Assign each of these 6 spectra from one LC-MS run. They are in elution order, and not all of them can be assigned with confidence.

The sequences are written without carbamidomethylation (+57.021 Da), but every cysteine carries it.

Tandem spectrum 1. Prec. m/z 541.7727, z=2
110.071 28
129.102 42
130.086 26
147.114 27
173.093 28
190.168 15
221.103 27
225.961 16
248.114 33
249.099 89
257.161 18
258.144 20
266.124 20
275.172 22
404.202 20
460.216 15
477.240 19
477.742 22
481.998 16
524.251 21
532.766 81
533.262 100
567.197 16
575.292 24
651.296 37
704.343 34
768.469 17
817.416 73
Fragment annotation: 110.071 -> Imm-H, 129.102 -> y1-H2O+, 130.086 -> y1-NH3+, 147.114 -> y1+, 248.114 -> b2-H2O+, 249.099 -> b2-NH3+, 257.161 -> y2-H2O+, 258.144 -> y2-NH3+, 266.124 -> b2+, 275.172 -> y2+, 477.742 -> y7++, 532.766 -> prec-H2O++, 533.262 -> prec-NH3++, 575.292 -> y4+, 704.343 -> y5+, 817.416 -> y6+
Shortlist:
- QHIEYHQK	0.98
Mass error: +0.3 ppm
Bond coverage: 6 of 7

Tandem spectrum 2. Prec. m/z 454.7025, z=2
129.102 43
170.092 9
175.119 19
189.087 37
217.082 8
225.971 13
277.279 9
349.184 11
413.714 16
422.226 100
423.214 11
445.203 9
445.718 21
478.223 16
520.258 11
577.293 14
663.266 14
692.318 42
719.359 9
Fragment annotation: 175.119 -> y1+, 189.087 -> a2+, 217.082 -> b2+, 349.184 -> y3+, 478.223 -> y4+, 577.293 -> y5+, 692.318 -> y6+
Shortlist:
- SEDVESSR	0.95
Mass error: +2.4 ppm
Bond coverage: 5 of 7

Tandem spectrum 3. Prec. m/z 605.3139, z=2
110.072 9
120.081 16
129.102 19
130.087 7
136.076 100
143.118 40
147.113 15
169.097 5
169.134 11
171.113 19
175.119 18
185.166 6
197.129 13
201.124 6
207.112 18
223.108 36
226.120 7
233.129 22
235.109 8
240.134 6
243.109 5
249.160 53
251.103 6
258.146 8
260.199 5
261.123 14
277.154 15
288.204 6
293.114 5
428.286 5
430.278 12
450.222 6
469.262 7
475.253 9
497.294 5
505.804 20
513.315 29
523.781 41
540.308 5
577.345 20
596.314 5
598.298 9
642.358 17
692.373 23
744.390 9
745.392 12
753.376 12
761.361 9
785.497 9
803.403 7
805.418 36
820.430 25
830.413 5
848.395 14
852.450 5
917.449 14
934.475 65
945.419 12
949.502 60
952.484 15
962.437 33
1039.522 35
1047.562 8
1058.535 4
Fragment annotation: 120.081 -> Imm-F, 129.102 -> y1-H2O+, 130.087 -> y1-NH3+, 136.076 -> Imm-Y, 147.113 -> y1+, 233.129 -> a2+, 243.109 -> b2-H2O+, 260.199 -> y2+, 261.123 -> b2+, 475.253 -> y9++, 523.781 -> y10++, 596.314 -> prec-H2O++, 753.376 -> y7+, 852.450 -> y8+, 949.502 -> y9+
Shortlist:
- YPPVSSGDFLK	0.90
- AVSFYEPQLR	0.10
Mass error: +4.5 ppm
Bond coverage: 6 of 10
Likely interfering peptide: YLNQDFAALR [z=2] - 175.119 -> y1+, 277.154 -> b2+, 288.204 -> y2+, 430.278 -> y4+, 577.345 -> y5+, 692.373 -> y6+, 820.430 -> y7+, 934.475 -> y8+, 1047.562 -> y9+

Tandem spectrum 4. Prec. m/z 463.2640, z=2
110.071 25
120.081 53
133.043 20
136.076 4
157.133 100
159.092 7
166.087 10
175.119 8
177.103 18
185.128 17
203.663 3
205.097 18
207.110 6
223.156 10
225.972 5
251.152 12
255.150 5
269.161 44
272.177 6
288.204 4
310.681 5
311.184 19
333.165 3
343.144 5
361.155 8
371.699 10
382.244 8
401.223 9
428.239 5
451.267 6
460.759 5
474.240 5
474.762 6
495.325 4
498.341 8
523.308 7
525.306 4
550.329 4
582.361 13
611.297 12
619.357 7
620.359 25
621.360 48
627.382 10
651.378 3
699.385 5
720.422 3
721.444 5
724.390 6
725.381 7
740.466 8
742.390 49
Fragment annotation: no assignments
Shortlist: none found

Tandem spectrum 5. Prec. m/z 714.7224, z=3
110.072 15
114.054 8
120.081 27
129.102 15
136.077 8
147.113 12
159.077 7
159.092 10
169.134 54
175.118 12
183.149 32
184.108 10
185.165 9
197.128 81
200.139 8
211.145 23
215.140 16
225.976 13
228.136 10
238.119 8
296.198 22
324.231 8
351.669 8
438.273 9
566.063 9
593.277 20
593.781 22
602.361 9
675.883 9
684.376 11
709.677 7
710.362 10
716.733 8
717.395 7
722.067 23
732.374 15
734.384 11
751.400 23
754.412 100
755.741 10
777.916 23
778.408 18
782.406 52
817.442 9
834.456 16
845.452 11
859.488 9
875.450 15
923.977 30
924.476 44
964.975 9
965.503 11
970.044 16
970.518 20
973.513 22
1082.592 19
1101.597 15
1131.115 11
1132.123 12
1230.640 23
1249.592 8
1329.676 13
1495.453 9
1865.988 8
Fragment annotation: no assignments
Shortlist: unassigned

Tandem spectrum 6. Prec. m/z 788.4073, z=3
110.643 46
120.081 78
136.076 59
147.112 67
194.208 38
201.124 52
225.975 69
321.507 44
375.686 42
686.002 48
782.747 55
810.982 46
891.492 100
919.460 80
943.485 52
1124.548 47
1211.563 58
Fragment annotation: no assignments
Shortlist: none found

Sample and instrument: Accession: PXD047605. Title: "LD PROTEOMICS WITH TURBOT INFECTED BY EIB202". The sample derives from Scophthalmus maximus. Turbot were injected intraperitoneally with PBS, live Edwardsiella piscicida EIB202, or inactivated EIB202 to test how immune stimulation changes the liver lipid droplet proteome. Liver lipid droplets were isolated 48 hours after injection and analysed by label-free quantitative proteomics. Recorded for this sample: material: liver lipid droplets; time: 48 hours post-injection; treatment: PBS injection (control). Digestion enzyme: trypsin. For these measurements the instrument was Q Exactive HF and fragmentation was done by HCD.